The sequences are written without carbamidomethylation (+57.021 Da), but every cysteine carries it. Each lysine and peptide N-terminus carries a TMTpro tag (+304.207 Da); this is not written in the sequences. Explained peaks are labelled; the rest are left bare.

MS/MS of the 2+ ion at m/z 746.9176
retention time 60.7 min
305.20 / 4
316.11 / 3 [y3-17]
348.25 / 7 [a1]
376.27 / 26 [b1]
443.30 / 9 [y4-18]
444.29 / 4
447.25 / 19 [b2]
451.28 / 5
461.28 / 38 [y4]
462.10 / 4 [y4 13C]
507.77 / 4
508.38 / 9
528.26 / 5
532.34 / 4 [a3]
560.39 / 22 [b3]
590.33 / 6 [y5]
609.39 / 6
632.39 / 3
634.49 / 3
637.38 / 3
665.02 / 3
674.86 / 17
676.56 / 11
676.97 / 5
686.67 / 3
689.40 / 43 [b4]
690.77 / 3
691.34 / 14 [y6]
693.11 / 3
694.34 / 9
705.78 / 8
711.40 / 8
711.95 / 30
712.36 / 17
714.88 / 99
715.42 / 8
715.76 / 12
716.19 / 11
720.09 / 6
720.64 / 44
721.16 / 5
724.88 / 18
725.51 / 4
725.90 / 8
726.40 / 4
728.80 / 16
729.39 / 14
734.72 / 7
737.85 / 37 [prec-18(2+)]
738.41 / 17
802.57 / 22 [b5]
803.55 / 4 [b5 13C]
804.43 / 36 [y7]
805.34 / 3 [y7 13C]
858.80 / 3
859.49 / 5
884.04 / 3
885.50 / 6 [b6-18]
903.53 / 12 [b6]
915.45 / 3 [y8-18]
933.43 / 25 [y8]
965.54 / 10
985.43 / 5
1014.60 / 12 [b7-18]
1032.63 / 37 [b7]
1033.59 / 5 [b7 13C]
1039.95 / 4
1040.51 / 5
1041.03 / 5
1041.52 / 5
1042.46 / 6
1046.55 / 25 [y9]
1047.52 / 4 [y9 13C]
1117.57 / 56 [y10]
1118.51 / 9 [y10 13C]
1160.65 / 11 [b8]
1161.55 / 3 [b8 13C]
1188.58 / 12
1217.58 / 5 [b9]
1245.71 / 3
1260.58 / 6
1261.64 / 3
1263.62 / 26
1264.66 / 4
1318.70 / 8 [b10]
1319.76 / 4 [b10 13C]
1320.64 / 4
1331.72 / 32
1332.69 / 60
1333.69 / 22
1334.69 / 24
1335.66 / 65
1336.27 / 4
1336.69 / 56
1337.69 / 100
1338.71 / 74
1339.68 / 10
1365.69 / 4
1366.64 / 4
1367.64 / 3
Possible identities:
  AALELTEQGTR | firm, 99%
Formula: C57[13C]7H110N16[15N]2O22 | Precursor mass error: -0.7 ppm | Matched intensity: 34% | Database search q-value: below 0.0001 | Source protein: 4-carboxymuconolactone decarboxylase domain/alkylhydroperoxidase AhpD family core domain protein (KY5_3316c, A0A291QA64) | Location: 89-99 | Protein's organism: Streptomyces formicae | Observed mass: 1491.821 Da | Order not fixed by the main ion series: none

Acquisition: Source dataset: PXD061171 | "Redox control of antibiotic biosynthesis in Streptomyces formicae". Species: Streptomyces formicae. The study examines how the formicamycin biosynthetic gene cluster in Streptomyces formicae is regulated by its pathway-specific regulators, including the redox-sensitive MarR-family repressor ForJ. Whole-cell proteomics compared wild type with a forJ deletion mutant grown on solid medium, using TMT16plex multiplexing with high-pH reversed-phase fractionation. Conditions of this sample: material: whole-cell biomass; medium: SFM agar; time: 5 days growth. The enzyme used for digestion was trypsin. Spectra from Orbitrap Eclipse, fragmentation method CID. MS2 resolution: low (0.5 m/z tolerance).